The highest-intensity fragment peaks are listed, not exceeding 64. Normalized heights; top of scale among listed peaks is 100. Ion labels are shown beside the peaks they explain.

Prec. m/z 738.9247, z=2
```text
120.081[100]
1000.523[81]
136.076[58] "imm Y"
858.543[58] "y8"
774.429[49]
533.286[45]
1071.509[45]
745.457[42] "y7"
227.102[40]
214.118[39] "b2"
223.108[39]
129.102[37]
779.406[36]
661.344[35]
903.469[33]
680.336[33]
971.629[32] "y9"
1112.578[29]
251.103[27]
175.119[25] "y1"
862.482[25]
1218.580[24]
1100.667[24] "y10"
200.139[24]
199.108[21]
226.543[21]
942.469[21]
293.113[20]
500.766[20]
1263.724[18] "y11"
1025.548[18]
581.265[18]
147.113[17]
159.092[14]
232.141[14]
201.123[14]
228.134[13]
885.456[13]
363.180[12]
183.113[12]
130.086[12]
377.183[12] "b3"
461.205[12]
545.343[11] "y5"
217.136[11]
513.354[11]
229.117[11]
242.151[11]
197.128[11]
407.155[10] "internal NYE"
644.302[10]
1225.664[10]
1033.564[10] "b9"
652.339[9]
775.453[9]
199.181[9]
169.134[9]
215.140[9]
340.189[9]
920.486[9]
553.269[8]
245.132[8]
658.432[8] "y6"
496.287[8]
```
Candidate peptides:
- VNYEIISITGVLR | 99%
Molecular formula: C67H113N17O20
Calculated mass: 1475.8348 Da
Bonds covered: 9 of 12
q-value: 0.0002
Organism: Fervidobacterium pennivorans
Measured neutral mass: 1475.835 Da
Looks chimeric with: SYLSYSMSVIIGR [z=2] - 232.14 (y2); 251.10 (b2); 775.45 (y7); 862.48 (y8); 1025.55 (y9); 1112.58 (y10); 1225.66 (y11)

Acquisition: Taxon: Fervidobacterium pennivorans DSM 9078. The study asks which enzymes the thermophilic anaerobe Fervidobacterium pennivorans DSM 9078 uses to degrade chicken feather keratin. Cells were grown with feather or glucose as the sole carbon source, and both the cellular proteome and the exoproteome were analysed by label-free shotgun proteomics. The sample: strain: DSM 9078; genome: CP003260. Protease used: trypsin. Acquisition was done on Orbitrap Exploris 480.